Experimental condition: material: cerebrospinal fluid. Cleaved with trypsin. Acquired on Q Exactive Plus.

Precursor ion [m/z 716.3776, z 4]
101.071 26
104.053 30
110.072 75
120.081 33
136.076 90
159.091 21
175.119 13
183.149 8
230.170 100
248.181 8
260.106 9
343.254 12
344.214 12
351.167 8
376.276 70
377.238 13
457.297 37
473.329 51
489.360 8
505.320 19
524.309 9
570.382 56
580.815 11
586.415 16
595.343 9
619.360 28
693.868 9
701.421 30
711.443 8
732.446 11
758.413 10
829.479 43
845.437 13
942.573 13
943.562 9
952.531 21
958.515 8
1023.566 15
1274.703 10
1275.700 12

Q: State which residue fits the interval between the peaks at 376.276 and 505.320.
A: The spacing comes out at 129.044. That corresponds to glutamate (E), residue mass 129.043.

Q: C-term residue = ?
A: That is lysine (K).

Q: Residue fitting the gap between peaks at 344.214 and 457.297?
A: The gap equals 113.083 and corresponds to leucine or isoleucine (L/I), which has a residue mass of 113.084.

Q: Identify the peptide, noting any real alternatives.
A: (+229.16)-NILMQLYEQNPEHAGYLNEK(+229.16) (99%)

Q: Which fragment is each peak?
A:
101.07: imm(Q)
104.05: imm(M)
110.07: imm(H)
136.08: imm(Y)
230.17: tag ion
260.11: internal MQ
344.21: b1
376.28: y1
457.30: b2
505.32: y2
570.38: b3
580.82: y8++
619.36: y3
693.87: y10++
701.42: b4
732.45: y4
829.48: b5
942.57: b6
952.53: y6
1023.57: y7

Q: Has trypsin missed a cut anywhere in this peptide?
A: No site was missed.